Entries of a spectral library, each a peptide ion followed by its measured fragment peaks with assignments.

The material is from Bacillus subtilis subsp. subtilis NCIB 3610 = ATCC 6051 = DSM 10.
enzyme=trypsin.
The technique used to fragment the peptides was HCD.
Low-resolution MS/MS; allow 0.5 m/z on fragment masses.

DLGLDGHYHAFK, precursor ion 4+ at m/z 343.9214
201.10[999] "a2"
302.70[737]
604.26[547]
487.81[451] "y8++"
507.21[400]
327.19[320]
317.67[278]
460.26[243]
402.09[224]
294.07[212] "y2"
476.20[172]
292.18[172]
297.22[167]
365.16[162] "y3"
544.27[156] "y9++"
430.28[154] "y7++"
260.23[148]
310.16[145]
681.21[138]
229.09[134] "b2"
665.24[128] "y5"
326.03[124]
338.42[117]
478.97[117]
314.17[112]
502.25[111] "y4"
410.15[107]
215.14[107]
301.18[106]
245.10[104]
379.18[104]
573.29[101]
316.06[99]
431.25[95]
201.95[89]
204.08[87]
549.27[81]
287.24[80] "y7+++"
228.09[75]
392.13[75]
Assignment confidence: confident

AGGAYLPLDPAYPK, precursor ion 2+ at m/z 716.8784
900.41[999] "y8"
575.23[666] "y5"
657.23[451]
392.13[361] "a5"
244.20[346] "y2"
325.25[342]
420.16[331] "b5"
257.11[330] "b4"
901.43[308] "y8 isotope"
326.21[273]
229.17[264] "a4"
375.14[261]
505.17[244] "a6"
332.11[206]
488.16[183]
1013.48[173] "y9"
576.22[168] "y5 isotope"
699.41[132]
494.12[132]
533.29[131] "b6"
450.85[130] "y8++"
407.18[128] "y3"
1176.56[126] "y10"
690.26[123] "y6"
629.22[107]
304.12[106]
1014.48[105] "y9 isotope"
658.25[105]
211.17[102]
489.15[102]
349.13[101]
370.16[101]
495.25[98]
297.25[94]
1006.44[93]
434.19[93]
212.10[92]
247.13[91]
460.18[90] "y4-H2O"
462.16[90]
Assignment confidence: confident

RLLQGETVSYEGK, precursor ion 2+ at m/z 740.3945
204.18[999] "y2"
984.68[562] "b9"
315.18[524]
1119.59[351] "a10"
897.44[311] "b8"
798.36[303] "b7"
333.13[293] "y3"
731.69[281]
697.28[274] "b6"
1147.57[274] "b10"
869.37[257]
583.20[251] "y5"
966.44[240] "b9-H2O"
223.11[181]
496.15[168] "y4"
483.83[153]
956.57[150]
1120.64[144]
511.21[137] "b4"
270.16[133] "b2"
399.79[123] "b7++"
967.50[109]
780.31[107] "b7-H2O"
1148.61[101] "b10 isotope"
492.84[91] "b9++"
205.01[87]
251.11[81]
383.21[79] "b3"
870.49[77]
474.95[73]
669.34[70] "a6"
568.23[69] "b5"
770.41[66] "a7"
1102.61[65]
898.51[63] "b8 isotope"
390.70[63] "b7-H2O++"
440.36[63]
682.23[60] "y6"
754.27[56]
293.18[56]
Assignment confidence: confident

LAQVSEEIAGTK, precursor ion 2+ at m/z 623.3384
834.34[999] "y8"
313.18[554] "b3"
933.38[547] "y9"
522.39[542] "y10-H2O++"
376.22[367] "y4"
305.25[269] "y3"
835.39[240] "y8 isotope"
618.23[234] "y6"
489.22[186] "y5"
747.25[177] "y7"
934.38[176] "y9 isotope"
346.19[169]
1044.47[146] "y10-NH3"
1061.56[132] "y10"
1132.56[116] "y11"
217.13[100]
278.18[96]
816.51[95]
200.36[93]
228.19[92]
490.30[91]
408.85[88] "y8-H2O++"
285.15[87] "a3"
556.08[77]
555.17[72]
299.15[69]
412.18[69] "b4"
459.15[69]
530.22[68]
384.25[66] "a4"
377.12[66] "y4 isotope"
248.08[66] "y2"
298.10[64]
1062.59[60] "y10 isotope"
259.18[60]
314.22[59]
445.03[58]
554.16[58]
619.16[57] "y6 isotope"
400.07[57]
Assignment confidence: confident

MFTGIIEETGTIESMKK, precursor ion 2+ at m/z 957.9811
251.19[999] "a2"
419.19[665] "b4-H2O"
522.16[517] "a5"
493.22[489] "y4"
279.18[485] "b2"
1123.61[470] "y10"
994.51[455] "y9"
437.08[441] "b4"
272.12[408]
893.29[401] "y8"
1179.57[376]
550.10[324] "b5"
622.24[308] "y5"
380.07[272] "b3"
245.08[243]
532.18[224] "b5-H2O"
504.23[222]
391.10[219]
347.18[218]
374.21[205]
275.26[200] "y2"
316.14[181]
818.94[166] "y15++"
735.28[164] "y6"
995.56[160] "y9 isotope"
390.14[157]
243.03[150]
406.26[149] "y3"
403.17[147]
393.09[144]
385.24[141]
206.08[136]
244.07[136]
288.15[133]
505.20[130]
969.37[128]
1124.66[128] "y10 isotope"
306.20[121]
474.24[115]
249.16[114]
Assignment confidence: confident